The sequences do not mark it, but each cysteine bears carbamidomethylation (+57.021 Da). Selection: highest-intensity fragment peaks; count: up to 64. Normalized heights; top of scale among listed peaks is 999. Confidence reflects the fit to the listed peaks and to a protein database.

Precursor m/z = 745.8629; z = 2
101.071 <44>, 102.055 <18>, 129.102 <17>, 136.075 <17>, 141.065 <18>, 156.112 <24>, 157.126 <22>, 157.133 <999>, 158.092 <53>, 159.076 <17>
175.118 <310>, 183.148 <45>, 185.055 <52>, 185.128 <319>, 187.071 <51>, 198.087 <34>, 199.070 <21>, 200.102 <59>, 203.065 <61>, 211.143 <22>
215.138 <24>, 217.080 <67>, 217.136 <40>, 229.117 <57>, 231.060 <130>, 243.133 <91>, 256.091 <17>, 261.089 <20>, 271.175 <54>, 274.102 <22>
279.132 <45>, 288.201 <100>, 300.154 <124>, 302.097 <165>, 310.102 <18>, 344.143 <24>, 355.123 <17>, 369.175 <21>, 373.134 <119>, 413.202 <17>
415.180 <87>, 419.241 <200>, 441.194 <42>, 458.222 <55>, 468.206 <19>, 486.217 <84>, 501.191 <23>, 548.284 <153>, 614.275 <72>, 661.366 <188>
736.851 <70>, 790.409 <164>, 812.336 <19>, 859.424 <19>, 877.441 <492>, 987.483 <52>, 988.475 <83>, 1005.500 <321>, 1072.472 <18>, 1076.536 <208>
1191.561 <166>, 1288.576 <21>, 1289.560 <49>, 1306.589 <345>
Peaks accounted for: y1 +R at 175.118; y2 +L at 288.201; y3 +M at 419.241; y4 +E at 548.284; y5 +L at 661.366; y6 +E at 790.409; y7 +S at 877.441; y8 +Q at 1005.500; y9 +A at 1076.536; y10 +D at 1191.561; y11 +D at 1306.589; b2 +AI at 185.128; b3 +D at 300.154; b4 +D at 415.180; b5 +A at 486.217; b6 +Q at 614.275; b10 at 1072.472; y1-NH3 at 158.092; y2-NH3 at 271.175; y7-H2O at 859.424; y8-H2O at 987.483; y8-NH3 at 988.475; y11-H2O at 1288.576; y11-NH3 at 1289.560; b5-H2O at 468.206; b8-H2O at 812.336; a2 at 157.133; a5 at 458.222; p-H2O^2 at 736.851; internal DA-CO at 159.076; internal DA at 187.071; internal SE-H2O at 199.070; internal AQ at 200.102; internal DD-CO at 203.065; internal EL-CO at 215.138; internal SE at 217.080; internal ID at 229.117; internal DD at 231.060; internal EL at 243.133; internal EM at 261.089; internal DDA at 302.097; internal IDD at 344.143; immonium Q at 101.071; immonium E at 102.055
Leading candidate: AIDDAQSELEMLR
How sure: confident
Mods: none; Theoretical neutral mass: 1489.7083 Da; Intensity explained: 90%; Bonds covered: 11 of 12; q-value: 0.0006; Protein: BMA-IFB-1, isoform b (bma-ifb-1, A0A0J9XVJ6); Residues: 192-204; Species: Brugia malayi; Order not shown by the fragments: A1-I2

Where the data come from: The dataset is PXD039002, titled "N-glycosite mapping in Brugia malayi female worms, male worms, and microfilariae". The sample originates from Brugia malayi. Conditions of this sample: material: whole worms; time: adult female; treatment: PNGase F deglycosylation in 18O water; extract: total tryptic peptides (no enrichment). Digested with trypsin. Fragmentation: HCD; instrument: Q Exactive.